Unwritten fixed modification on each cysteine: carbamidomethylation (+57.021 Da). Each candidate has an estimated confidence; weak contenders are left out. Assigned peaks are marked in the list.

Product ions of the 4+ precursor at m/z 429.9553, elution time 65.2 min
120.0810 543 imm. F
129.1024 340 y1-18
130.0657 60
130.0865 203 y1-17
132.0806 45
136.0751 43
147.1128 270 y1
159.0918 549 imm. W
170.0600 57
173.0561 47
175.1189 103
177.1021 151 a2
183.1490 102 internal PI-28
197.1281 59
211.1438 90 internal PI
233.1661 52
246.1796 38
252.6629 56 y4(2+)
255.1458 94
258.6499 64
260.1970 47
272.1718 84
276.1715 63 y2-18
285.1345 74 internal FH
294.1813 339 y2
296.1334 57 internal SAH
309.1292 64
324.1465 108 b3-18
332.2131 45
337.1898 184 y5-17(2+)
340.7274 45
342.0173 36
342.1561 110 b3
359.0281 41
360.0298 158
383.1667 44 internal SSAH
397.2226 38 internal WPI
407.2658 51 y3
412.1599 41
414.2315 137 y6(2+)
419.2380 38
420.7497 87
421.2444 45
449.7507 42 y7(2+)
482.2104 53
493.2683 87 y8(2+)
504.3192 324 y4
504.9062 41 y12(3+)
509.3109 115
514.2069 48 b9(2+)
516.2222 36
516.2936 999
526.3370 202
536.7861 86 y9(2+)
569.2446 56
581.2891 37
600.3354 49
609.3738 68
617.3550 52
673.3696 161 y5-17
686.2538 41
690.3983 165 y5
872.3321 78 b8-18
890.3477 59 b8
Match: GFHCE[Methyl]SSAHWPIFK [90%]
Precursor mass error: +2.5 ppm
Share of listed intensity explained: 60%
Bond coverage: 11 of 13
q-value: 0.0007
Source protein: Eukaryotic translation initiation factor 3 subunit B (EIF3B, P55884)
Species: Homo sapiens

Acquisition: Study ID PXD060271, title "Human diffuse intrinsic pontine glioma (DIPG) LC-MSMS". Species: Homo sapiens. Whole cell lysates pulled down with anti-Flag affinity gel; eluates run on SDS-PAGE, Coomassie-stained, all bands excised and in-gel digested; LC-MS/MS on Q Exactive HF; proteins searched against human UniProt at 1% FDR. Enzymatic digestion was performed using trypsin. Acquisition details: instrument Q Exactive HF, fragmentation HCD.